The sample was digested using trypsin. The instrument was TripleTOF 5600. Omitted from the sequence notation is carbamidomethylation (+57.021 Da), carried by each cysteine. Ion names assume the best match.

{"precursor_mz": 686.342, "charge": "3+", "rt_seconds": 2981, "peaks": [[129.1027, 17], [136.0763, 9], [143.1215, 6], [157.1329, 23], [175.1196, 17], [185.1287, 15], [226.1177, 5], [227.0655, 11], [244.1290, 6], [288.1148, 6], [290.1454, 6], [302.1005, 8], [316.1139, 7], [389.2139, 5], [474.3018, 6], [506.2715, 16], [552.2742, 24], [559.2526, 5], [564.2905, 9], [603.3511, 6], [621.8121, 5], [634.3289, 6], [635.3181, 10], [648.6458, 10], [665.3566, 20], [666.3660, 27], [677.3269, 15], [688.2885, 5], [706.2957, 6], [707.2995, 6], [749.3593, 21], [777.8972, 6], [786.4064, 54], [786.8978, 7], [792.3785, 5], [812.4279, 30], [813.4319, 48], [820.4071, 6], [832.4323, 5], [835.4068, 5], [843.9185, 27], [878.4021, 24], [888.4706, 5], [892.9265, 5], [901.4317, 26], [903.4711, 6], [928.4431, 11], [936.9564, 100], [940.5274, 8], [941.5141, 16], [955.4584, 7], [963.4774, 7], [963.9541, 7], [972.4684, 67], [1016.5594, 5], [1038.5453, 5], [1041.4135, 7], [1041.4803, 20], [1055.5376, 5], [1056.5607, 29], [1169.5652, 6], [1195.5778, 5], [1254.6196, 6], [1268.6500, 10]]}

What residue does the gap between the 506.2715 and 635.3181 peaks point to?
The gap is 129.0466, which matches glutamate (E), residue mass 129.0426.

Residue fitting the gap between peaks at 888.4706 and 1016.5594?
A residue mass of 128.0950, that of lysine (K), matches the observed gap of 128.0888.

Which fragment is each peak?
y1+ +R at 175.12, y4+ +LSM at 506.27, y5+ +E at 635.32, y6+ +N at 749.36, y7+ +E at 878.40, y8+ +Y at 1041.48, y9+ +K at 1169.57, y10+ +V at 1268.65, y12++ +FR at 786.41, y13++ +D at 843.92, y14++ +D at 901.43, y15++ +A at 936.96, y16++ +A at 972.47, y16+++ at 648.65, b2+ +LA at 185.13, b8+ at 888.47, b9+ +K at 1016.56, y12-NH3++ at 777.90, y13-NH3++ at 835.41, y14-NH3++ at 892.93, y15-NH3++ at 928.44, y16-H2O++ at 963.48, y16-NH3++ at 963.95, a2+ at 157.13, int. ADD at 302.10, Imm-Y at 136.08

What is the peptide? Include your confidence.
  LAADDFRVKYENELSMR: 99%